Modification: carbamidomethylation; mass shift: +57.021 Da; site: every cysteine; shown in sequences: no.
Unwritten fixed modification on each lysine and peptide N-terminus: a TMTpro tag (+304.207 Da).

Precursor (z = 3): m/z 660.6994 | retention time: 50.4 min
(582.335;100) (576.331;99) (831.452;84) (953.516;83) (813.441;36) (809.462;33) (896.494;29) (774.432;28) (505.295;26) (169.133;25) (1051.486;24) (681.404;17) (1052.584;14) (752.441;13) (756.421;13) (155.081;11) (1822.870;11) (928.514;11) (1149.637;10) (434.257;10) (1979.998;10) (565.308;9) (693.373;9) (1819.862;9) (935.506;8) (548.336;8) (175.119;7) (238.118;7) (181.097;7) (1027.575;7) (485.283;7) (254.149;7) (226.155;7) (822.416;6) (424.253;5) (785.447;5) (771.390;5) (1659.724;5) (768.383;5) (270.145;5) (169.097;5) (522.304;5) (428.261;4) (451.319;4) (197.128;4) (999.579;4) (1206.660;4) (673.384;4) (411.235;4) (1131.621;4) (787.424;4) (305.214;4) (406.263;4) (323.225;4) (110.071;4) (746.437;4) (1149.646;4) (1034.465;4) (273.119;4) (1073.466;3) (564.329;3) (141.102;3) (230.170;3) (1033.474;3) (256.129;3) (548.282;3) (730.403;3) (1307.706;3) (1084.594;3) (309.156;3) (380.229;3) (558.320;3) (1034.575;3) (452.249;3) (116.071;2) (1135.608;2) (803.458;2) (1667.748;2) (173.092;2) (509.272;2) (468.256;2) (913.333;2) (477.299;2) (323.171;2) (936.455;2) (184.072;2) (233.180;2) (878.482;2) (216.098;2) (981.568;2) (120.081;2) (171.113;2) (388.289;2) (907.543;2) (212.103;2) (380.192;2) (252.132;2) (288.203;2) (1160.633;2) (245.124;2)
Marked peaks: 141.102 -> internal AP-CO; 155.081 -> internal GP; 169.097 -> internal AP; 169.133 -> internal PV-CO; 171.113 -> internal AV; 175.119 -> y1; 197.128 -> internal PV; 212.103 -> internal GPG; 216.098 -> internal SGA; 238.118 -> internal PTG-H2O; 254.149 -> internal GPV; 256.129 -> internal PTG; 270.145 -> internal APT; 273.119 -> internal GSGA; 305.214 -> cleaved tag; 309.156 -> internal PGPG; 406.263 -> a1; 411.235 -> y4-NH3; 428.261 -> y4; 434.257 -> b1; 452.249 -> internal PTGPV; 468.256 -> y5-NH3; 477.299 -> a2; 485.283 -> y5; 505.295 -> b2; 509.272 -> internal PTGPVG; 548.336 -> a3; 558.320 -> b3-H2O; 565.308 -> y6-NH3; 576.331 -> b3; 582.335 -> y6; 673.384 -> b4; 681.404 -> y7; 746.437 -> a5; 752.441 -> y8; 756.421 -> b5-H2O; 774.432 -> b5; 803.458 -> a6; 809.462 -> y9; 813.441 -> b6-H2O; 831.452 -> b6; 878.482 -> y10-H2O; 896.494 -> y10; 928.514 -> b7; 935.506 -> y11-H2O; 953.516 -> y11; 999.579 -> a8; 1027.575 -> b8; 1034.575 -> y12-H2O; 1052.584 -> y12; 1084.594 -> b9; 1131.621 -> y13-H2O; 1149.637 -> y13; 1206.660 -> y14; 1307.706 -> y15
Best hit: EAAPTGPVGSGAVPGPGVR (99%)
Modified residues: only the fixed ones; Chemical formula: C80[13C]7H143N23[15N]2O27; Calculated mass: 1979.0761 Da; Matched intensity: 81%; Bonds covered: 16 of 18; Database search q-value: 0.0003; Protein: Neuronal tyrosine-phosphorylated phosphoinositide-3-kinase adaptor 1 (Nyap1, D3ZDP7); Location: 27-45; Taxon: Rattus norvegicus; Residues whose order the peaks leave open: P16-V18

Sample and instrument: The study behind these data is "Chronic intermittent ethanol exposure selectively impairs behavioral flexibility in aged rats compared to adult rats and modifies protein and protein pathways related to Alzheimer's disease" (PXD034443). Taxonomy: Rattus norvegicus. Sample details: material: hippocampus; time: aged (70 weeks old at start); tmt mix: ethanol gavage and water gavage rats; fraction: 18. For digestion, trypsin was used. MS used: Q Exactive HF.